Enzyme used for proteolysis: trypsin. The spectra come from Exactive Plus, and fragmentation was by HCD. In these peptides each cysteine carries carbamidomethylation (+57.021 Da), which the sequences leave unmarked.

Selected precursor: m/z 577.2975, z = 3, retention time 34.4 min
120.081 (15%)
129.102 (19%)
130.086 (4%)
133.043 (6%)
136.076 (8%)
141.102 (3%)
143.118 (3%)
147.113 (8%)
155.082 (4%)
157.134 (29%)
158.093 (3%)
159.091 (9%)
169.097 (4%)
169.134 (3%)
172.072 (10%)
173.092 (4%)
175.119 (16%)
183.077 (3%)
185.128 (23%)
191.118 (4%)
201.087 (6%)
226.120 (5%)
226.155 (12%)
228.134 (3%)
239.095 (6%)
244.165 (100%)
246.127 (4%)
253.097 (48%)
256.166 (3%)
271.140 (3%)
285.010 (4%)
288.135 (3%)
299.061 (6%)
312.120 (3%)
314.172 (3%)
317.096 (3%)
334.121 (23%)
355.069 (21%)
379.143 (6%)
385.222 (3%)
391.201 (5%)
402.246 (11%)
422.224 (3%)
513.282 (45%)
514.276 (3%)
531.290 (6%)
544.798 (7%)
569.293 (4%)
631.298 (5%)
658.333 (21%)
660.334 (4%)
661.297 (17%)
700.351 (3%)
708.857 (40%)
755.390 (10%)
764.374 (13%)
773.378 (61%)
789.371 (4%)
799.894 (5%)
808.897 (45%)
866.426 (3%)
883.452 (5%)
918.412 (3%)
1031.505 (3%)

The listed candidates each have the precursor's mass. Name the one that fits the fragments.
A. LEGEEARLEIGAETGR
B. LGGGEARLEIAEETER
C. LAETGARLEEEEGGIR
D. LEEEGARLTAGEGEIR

Option: C; peptide: LAETGARLEEEEGGIR. b and y ions that find a matching peak: 2 for A, 4 for B, 13 for C and 3 for D.

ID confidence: 0.99
Fragment matches: 175.119 = y1; 402.246 = y4; 531.290 = y5; 660.334 = y6; 789.371 = y7; 918.412 = y8; 1031.505 = y9; 658.333 = y12^2; 708.857 = y13^2; 773.378 = y14^2; 808.897 = y15^2; 185.128 = b2; 314.172 = b3; 158.093 = y1-17; 385.222 = y4-17; 513.282 = y5-18; 764.374 = y14-18^2; 799.894 = y15-18^2; 157.134 = a2; 173.092 = internal-AE-28; 183.077 = internal-AE-18; 201.087 = internal-AE; 228.134 = internal-GGI